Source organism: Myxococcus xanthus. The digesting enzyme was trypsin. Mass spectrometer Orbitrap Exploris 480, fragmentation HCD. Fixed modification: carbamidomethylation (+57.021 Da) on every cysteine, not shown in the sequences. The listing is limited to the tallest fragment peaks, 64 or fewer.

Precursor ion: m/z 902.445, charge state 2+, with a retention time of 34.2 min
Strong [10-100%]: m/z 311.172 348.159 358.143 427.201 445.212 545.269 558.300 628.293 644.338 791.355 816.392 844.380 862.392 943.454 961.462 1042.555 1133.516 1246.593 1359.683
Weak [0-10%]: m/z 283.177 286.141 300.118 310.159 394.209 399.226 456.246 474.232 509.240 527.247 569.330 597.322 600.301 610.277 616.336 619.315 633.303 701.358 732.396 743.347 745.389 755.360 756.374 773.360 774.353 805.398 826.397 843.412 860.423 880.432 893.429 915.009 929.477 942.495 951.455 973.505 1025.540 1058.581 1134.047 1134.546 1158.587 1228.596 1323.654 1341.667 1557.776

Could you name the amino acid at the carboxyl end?
Methionine [M].

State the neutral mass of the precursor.
1802.875 Da, i.e. (m/z − 1.00728) × 2.

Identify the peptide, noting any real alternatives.
TSEPNVYAVGDIIPTPM
Probability: 0.99

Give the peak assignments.
445.21 is y4; 427.20 is y4-H2O; 311.17 is PNV internal; 961.46 is b9; 628.29 is b6; 862.39 is b8; 1246.59 is b12; 644.34 is PNVYAV internal; 348.16 is y3; 943.45 is b9-H2O; 1133.52 is b11; 844.38 is b8-H2O; 545.27 is PNVYA internal; 558.30 is y5; 791.36 is b7; 1359.68 is b13; 474.23 is PNVY internal; 610.28 is b6-H2O; 399.23 is GDII internal; 1341.67 is b13-H2O; 286.14 is GDI internal; 600.30 is a6; 942.50 is y9; 1158.59 is y11-H2O; 300.12 is b3-H2O; 1557.78 is b15

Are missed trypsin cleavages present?
There are none.

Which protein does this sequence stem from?
Dihydrolipoyl dehydrogenase (BHS09_20770, A0AAE6G222), residues 301 to 317; the same sequence is also encoded elsewhere (other genes: 1).

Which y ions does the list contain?
y3, y4, y5 and y9.